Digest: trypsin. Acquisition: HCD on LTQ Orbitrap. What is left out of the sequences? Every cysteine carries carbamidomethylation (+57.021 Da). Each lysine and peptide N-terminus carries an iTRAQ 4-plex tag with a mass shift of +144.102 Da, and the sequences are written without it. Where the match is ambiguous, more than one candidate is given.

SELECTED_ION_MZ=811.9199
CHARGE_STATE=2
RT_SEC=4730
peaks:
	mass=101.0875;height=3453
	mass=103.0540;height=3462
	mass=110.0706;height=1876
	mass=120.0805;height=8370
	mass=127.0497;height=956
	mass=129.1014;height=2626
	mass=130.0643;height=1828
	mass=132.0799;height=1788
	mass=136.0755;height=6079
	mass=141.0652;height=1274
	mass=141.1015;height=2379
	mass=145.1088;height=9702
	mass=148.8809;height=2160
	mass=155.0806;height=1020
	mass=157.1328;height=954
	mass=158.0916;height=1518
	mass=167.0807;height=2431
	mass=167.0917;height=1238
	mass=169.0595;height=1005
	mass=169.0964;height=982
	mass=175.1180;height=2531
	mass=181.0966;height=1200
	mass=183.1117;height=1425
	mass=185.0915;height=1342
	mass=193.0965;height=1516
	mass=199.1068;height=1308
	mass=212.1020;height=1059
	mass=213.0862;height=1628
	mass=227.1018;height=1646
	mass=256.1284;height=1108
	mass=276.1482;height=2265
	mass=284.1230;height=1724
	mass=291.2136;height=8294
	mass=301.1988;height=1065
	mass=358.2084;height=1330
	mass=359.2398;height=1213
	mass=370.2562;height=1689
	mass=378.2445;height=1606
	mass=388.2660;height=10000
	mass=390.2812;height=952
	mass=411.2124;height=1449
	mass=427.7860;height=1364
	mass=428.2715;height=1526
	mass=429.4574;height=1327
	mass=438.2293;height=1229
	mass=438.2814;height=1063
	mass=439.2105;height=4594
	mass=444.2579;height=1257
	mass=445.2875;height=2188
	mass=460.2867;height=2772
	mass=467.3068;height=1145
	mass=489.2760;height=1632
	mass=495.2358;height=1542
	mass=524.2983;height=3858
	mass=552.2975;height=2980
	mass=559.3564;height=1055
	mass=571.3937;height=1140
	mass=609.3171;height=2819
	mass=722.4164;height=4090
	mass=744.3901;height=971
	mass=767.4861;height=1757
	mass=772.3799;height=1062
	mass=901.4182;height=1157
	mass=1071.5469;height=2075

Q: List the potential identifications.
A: MYLGYEYVTAIR
Confidence: secure, 99%

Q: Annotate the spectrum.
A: 175.1180 is y1 +R, 359.2398 is y3 +AI, 460.2867 is y4 +T, 559.3564 is y5 +V, 722.4164 is y6 +Y, 1071.5469 is y9 +GYE, 276.1482 is b1 +M, 439.2105 is b2 +Y, 552.2975 is b3 +L, 609.3171 is b4 +G, 772.3799 is b5 +Y, 901.4182 is b6 +E, 158.0916 is y1-NH3, 411.2124 is a2, 524.2983 is a3, 744.3901 is a5, 136.0755 is Y immonium, 145.1088 is whole tag

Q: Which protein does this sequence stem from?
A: Serotransferrin (TF, P02787), residues 332 to 343.